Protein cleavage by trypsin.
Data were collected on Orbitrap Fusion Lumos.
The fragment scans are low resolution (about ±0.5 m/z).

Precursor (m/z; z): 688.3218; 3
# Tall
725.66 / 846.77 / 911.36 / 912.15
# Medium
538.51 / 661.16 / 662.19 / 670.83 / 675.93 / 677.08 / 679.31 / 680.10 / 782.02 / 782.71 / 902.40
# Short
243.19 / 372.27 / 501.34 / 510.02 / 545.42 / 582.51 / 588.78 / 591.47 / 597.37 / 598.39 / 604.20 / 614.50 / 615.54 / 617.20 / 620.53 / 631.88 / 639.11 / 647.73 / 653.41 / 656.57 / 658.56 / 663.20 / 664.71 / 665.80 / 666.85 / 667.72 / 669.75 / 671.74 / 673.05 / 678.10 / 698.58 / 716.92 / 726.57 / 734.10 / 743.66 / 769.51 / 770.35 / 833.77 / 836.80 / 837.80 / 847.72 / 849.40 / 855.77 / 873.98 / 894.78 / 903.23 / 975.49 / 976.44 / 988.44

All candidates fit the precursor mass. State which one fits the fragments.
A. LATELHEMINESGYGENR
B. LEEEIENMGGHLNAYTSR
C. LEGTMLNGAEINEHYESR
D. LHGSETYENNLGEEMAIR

Answer: B (LEEEIENMGGHLNAYTSR). b and y ions matched: 4 for A, 20 for B, 5 for C and 3 for D.

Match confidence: near certain, 99%
Ion assignments: 243.19 [b2]; 372.27 [b3]; 538.51 [y10 2+]; 597.37 [y5]; 661.16 [y12 2+]; 677.08 [b12 2+]; 725.66 [y13 2+]; 769.51 [b14 2+]; 782.02 [y14 2+]; 846.77 [y15 2+]; 902.40 [y16-NH3 2+ or y16-H2O 2+]; 911.36 [y16 2+]; 975.49 [y17 2+]; 988.44 [b8]